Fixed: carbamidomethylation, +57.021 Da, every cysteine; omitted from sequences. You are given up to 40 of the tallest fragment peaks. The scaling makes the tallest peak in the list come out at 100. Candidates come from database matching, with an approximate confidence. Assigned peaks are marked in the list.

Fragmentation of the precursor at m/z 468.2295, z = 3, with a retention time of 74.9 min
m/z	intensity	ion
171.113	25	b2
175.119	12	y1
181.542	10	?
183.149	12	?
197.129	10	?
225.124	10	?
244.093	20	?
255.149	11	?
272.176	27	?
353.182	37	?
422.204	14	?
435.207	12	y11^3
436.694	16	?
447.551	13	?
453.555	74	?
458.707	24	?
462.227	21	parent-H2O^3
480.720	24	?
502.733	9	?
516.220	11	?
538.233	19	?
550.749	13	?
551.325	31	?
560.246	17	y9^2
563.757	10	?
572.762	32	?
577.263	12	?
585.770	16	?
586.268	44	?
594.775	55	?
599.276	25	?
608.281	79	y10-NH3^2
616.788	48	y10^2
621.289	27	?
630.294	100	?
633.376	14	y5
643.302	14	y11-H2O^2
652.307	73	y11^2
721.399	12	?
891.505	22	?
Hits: {"VALDMTTLTIMR with a calcium ion in place of two protons (+37.947 Da) (unlocalised)": 0.40}
Precursor neutral mass: 1401.667 Da

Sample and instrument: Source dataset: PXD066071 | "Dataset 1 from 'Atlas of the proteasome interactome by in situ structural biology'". Source organism: Homo sapiens. Sample conditions: treatment: in situ SDA crosslinking with UV; fraction: SEC fraction 9. The digest was prepared with trypsin. What were the spectra measured on? Orbitrap Eclipse.